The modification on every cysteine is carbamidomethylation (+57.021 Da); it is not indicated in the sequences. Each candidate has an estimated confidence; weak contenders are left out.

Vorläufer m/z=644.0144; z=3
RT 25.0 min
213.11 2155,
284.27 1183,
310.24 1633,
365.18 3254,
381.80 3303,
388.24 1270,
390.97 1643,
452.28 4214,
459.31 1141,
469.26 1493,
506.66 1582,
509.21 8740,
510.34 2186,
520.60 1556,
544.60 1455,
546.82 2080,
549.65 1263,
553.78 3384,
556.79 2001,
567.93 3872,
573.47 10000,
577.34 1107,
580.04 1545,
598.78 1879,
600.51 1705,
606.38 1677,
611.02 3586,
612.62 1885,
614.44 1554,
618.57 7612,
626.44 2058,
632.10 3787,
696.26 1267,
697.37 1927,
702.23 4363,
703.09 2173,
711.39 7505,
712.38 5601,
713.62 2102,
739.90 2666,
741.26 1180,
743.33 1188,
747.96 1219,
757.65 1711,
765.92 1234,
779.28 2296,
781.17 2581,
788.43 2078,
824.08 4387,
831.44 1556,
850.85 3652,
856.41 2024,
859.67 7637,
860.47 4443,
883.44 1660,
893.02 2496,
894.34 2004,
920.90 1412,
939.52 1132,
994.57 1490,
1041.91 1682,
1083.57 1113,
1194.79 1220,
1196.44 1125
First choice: IVAPGKGILAADESVGSM(ox)AK
Probability correct: 99%
Could also be: none found
Modified residues: oxidation on M18
Molecular formula: C83H144N22O28S
Mass error: -1.4 ppm
Cleavages seen: 8 of 19
Protein: Fructose-bisphosphate aldolase C (Aldoc, P09117)
Residues: 23-42
Species: Rattus norvegicus
Neutral mass: 1929.021 Da
Assignments: 213.11 b2; 284.27 b3; 365.18 y3; 452.28 y4; 509.21 y5; 510.34 y5 13C; 553.78 b12^2; 573.47 y18^3; 606.38 b7-NH3 or y19^3; 618.57 b13^2; 711.39 b15^2; 739.90 b16^2; 824.08 y17^2; 831.44 b9-H2O; 859.67 y18^2; 883.44 b19-H2O^2; 939.52 y9

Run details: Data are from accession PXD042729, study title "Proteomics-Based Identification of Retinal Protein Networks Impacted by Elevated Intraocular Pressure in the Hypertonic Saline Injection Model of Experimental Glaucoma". The sample was sourced from Rattus norvegicus. Conditions of this sample: strain: Brown Norway; material: retina; health: ocular hypertension; treatment: hypertonic saline episcleral vein injection; time: 3 weeks after ocular hypertension. Cleavage enzyme: trypsin. What were the spectra measured on? LTQ Orbitrap Velos. Expect fragment mass errors of up to 0.5 m/z.